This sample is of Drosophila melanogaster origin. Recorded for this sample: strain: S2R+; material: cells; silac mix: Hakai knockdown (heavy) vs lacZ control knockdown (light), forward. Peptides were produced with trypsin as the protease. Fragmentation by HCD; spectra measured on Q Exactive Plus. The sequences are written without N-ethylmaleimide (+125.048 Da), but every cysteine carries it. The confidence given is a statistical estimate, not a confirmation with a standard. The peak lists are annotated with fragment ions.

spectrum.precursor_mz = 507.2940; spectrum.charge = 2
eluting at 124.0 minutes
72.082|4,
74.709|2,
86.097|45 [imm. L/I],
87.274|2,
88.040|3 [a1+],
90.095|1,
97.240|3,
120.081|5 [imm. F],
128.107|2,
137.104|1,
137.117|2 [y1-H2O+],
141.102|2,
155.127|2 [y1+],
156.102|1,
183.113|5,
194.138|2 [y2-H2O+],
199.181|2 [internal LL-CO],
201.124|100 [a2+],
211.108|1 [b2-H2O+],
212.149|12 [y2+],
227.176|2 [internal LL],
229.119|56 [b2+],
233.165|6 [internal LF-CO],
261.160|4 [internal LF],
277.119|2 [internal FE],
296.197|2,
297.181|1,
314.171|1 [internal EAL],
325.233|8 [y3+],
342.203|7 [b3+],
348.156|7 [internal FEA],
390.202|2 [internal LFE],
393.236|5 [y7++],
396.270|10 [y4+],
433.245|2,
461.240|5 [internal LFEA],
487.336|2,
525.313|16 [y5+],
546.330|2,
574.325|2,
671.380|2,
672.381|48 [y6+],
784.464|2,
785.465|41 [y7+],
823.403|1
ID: DLLFEALGK(+8) (99%)
Formula: C41[13C]6H76N8[15N]2O14; Mass error: +4.9 ppm; Cleavages seen: 7 of 8; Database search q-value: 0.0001; From protein: Phenylalanine--tRNA ligase beta subunit (beta-PheRS, Q9VCA5); Location: 9-17; Taxon: Drosophila melanogaster; Observed mass: 1012.573 Da; Order not shown by the fragments: D1-L2